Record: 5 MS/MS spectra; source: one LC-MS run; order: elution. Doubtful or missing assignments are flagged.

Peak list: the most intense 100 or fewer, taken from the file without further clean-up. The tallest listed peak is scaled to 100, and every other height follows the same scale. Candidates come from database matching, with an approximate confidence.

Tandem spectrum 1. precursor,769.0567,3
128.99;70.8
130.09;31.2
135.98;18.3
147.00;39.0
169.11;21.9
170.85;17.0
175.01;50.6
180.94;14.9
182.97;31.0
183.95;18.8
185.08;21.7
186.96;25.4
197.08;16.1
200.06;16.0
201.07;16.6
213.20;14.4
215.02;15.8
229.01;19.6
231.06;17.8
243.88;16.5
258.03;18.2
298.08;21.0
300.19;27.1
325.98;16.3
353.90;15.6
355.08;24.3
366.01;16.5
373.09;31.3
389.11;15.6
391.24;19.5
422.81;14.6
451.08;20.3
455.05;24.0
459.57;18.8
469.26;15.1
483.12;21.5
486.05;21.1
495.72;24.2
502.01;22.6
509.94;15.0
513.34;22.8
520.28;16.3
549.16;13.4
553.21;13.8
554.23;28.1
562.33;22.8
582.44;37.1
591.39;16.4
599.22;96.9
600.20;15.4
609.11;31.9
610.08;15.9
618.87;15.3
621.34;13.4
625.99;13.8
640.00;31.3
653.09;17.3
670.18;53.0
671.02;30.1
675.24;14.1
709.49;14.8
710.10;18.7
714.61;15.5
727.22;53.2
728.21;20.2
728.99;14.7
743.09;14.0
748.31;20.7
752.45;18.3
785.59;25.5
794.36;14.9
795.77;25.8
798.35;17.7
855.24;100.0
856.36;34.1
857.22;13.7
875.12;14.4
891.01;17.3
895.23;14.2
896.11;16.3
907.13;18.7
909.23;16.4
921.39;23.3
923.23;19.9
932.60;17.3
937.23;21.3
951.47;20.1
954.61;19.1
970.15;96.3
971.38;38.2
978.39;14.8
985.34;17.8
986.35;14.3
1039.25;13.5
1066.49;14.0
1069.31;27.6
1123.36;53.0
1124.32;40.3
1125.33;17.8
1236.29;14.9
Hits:
* ESRPAEVPAEGLVN[Deamidated]GAGAPGGGGVR (0.90)
Monoisotopic mass: 2304.1458 Da
Labelled peaks:
175.01  y1
502.01  y6
599.22  y7
300.19  y7^2
727.22  y9
798.35  y10
855.24  y11
486.05  y12^2
1069.31  y13
373.09  b3
186.96  b3^2
937.23  b9
469.26  b9^2
1123.36  b11
562.33  b11^2
618.87  b12^2
653.09  b6-NH3 or y8-NH3
670.18  y8 or b6
600.20  y7+i
728.21  y9+i
856.36  y11+i
1124.32  b11+i

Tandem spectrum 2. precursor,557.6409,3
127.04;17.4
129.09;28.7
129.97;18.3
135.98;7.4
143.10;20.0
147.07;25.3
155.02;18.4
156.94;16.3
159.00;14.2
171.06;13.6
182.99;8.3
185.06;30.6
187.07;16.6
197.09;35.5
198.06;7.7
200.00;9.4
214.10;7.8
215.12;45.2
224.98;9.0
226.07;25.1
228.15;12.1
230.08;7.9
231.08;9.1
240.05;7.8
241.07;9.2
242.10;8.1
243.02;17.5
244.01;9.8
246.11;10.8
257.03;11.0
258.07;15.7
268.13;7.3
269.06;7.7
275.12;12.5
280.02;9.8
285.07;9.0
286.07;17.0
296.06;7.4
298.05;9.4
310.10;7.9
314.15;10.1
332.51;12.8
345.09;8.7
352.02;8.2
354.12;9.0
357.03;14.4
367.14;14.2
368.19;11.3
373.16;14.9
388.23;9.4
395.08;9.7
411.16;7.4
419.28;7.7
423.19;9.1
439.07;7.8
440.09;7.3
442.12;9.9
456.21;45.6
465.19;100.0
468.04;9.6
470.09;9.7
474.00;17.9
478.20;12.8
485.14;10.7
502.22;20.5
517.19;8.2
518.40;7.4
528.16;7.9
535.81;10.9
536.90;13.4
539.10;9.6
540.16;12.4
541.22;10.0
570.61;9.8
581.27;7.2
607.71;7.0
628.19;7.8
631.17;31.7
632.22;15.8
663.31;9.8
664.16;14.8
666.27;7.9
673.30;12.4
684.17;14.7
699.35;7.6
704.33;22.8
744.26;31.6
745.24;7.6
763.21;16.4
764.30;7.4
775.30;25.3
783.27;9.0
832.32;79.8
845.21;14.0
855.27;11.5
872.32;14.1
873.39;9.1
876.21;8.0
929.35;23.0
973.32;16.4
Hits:
* [Carbamyl]-ELAVNKTQLENIQK (0.70)
* ELAVNK[Carbamyl]TQLENIQK (0.20)
Labelled peaks under the best match:
147.07  y1
275.12  y2
388.23  y3
502.22  y4
631.17  y5
744.26  y6
872.32  y7
286.07  b2
357.03  b3
456.21  b4
699.35  b12^2
268.13  b2-H2O
258.07  a2 or y2-NH3
632.22  y5+i
745.24  y6+i
873.39  y7+i

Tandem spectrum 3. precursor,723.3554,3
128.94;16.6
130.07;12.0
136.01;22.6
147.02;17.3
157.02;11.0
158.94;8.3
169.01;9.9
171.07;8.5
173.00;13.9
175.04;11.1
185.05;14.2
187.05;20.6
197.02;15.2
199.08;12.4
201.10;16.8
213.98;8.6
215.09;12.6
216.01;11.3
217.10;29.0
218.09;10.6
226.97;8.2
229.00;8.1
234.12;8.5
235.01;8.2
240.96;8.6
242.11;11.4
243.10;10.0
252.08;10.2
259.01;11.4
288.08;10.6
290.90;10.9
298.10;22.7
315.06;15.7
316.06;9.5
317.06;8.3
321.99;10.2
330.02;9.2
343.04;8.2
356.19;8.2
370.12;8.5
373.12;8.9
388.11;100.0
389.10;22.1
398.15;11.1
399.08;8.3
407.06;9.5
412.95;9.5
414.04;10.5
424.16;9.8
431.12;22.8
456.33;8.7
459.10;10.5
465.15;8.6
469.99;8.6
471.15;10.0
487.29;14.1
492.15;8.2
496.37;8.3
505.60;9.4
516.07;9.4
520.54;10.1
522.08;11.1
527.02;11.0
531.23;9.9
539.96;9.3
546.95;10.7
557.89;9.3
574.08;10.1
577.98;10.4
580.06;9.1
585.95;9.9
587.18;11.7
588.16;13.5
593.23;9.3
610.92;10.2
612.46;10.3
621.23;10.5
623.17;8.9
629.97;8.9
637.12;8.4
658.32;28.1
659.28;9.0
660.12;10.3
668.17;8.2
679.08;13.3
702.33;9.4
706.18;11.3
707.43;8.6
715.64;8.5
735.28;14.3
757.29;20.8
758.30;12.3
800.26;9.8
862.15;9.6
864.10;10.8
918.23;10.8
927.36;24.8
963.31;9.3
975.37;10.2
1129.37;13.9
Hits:
* ITYGETGGNSPVQEFTVPGSK (0.90)
Monoisotopic mass: 2167.0433 Da
Labelled peaks:
147.02  y1
234.12  y2
388.11  y4
487.29  y5
588.16  y6
735.28  y7
215.09  b2
370.12  y4-H2O
975.37  y9-NH3
197.02  b2-H2O
187.05  a2
136.01  imm Y
389.10  y4+i

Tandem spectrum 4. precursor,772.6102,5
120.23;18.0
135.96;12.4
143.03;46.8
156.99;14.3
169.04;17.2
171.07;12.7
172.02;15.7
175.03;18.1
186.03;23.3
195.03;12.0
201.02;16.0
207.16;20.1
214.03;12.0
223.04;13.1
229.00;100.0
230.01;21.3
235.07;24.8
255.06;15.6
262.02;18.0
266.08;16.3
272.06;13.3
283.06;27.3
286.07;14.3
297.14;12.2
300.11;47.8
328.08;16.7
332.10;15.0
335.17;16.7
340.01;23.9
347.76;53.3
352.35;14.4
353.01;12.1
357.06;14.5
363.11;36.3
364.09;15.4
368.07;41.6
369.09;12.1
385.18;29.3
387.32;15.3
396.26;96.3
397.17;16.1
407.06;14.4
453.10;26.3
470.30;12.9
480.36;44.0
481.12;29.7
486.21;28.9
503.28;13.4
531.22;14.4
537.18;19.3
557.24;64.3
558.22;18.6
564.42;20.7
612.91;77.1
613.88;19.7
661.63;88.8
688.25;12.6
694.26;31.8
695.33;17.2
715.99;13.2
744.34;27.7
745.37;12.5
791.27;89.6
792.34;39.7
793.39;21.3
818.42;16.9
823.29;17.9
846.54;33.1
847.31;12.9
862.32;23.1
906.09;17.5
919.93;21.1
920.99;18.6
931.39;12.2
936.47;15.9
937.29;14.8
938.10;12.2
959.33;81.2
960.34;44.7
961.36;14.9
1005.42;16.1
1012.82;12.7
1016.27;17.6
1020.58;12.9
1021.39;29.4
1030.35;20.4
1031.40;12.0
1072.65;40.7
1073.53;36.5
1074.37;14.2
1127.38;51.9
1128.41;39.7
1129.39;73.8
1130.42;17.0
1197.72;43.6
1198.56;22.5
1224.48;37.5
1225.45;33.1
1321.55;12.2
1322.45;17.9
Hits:
* GGNVGINSFGFGGSN[Deamidated]VHIILRPNTQPPPAPAPHATLPR (0.50)
* GGNVGINSFGFGGSNVHIILRPN[Deamidated]TQPPPAPAPHATLPR (0.10)
* GGNVGINSFGFGGSNVHIILR[Deamidated]PNTQPPPAPAPHATLPR (0.05)
* GGNVGINSFGFGGSNVHIILRPNTQPPPAPAPHATLPR isolated at M+1 (0.05)
Labelled peaks under the best match:
175.03  y1
272.06  y2
486.21  y4
557.24  y5
694.26  y6
347.76  y6^2
791.27  y7
396.26  y7^2
862.32  y8
959.33  y9
480.36  y9^2
1030.35  y10
1127.38  y11
564.42  y11^2
1224.48  y12
612.91  y12^2
1321.55  y13
1016.27  y19^2
1072.65  y20^2
1129.39  y21^2
1197.72  y22^2
229.00  b3
328.08  b4
156.99  y1-H2O
201.02  a3
368.07  b5-NH3 or y3-NH3
385.18  y3 or b5
558.22  y5+i
695.33  y6+i
792.34  y7+i
960.34  y9+i
1031.40  y10+i
1128.41  y11+i
1225.45  y12+i

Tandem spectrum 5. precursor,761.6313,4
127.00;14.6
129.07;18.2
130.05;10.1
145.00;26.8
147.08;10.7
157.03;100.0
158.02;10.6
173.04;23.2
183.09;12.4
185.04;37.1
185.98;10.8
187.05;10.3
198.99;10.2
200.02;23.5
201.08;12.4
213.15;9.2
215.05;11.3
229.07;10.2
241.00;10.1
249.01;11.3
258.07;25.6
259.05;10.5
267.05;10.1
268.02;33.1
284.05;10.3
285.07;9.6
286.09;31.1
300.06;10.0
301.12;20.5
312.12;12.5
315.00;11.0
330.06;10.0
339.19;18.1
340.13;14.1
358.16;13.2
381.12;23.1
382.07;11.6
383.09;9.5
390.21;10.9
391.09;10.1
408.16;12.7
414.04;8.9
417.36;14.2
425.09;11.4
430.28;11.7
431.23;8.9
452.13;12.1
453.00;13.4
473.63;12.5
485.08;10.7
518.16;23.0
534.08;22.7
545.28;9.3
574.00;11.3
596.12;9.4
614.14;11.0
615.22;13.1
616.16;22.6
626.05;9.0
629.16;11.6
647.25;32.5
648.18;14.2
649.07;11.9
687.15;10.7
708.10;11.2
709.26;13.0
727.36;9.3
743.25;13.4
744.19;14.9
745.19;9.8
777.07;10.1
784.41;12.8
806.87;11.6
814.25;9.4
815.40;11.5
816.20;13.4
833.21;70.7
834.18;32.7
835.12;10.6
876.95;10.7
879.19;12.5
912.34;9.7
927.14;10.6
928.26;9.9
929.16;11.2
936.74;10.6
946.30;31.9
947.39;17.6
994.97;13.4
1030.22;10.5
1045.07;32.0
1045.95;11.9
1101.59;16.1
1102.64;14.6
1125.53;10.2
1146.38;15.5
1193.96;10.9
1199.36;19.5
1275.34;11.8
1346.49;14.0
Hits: unidentified

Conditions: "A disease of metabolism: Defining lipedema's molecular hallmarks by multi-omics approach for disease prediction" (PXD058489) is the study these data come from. Species of origin: Homo sapiens. Peptides were generated by digestion with trypsin. Acquisition was done on Orbitrap Fusion Lumos. Fragment m/z values are accurate only to about 0.5.